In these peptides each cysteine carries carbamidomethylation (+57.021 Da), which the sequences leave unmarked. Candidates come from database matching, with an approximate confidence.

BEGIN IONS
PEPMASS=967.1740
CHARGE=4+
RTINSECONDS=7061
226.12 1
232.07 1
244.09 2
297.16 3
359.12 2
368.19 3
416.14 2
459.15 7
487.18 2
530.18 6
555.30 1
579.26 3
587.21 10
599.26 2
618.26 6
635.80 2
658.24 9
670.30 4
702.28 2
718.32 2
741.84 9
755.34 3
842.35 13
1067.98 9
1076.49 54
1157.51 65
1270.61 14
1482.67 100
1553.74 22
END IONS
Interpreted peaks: 618.26 = y6; 842.35 = y8; 1157.51 = y11; 579.26 = y11^2+; 1270.61 = y12; 635.80 = y12^2+; 1482.67 = y14; 741.84 = y14^2+; 1076.49 = y21^2+; 459.15 = b4; 530.18 = b5; 587.21 = b6; 658.24 = b7; 1067.98 = y21-NH3^2+; 226.12 = internal-PQ; 232.07 = internal-AC; 244.09 = internal-DQ; 297.16 = internal-PQA; 359.12 = internal-DQD; 368.19 = internal-PQAA; 599.26 = internal-PQAAAC
Proposed peptide: [Carbamyl]-GDQDAGACEVNPLACLPQAAACAPDLPAFSHGGFSHN
Match probability: 0.35
Other contenders: something else [0.65]
Observed mass: 3864.667 Da

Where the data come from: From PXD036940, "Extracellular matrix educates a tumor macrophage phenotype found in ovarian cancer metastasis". Biological source: Homo sapiens. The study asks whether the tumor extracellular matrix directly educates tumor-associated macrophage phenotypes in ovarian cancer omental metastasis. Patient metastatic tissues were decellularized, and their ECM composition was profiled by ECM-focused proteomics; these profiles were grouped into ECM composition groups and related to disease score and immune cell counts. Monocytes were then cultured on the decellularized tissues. Sample details: clinical group: ovarian cancer metastasis; extract: ECM enrichment, urea solubilization, trypsin digest. enzyme=trypsin. Run on Q Exactive.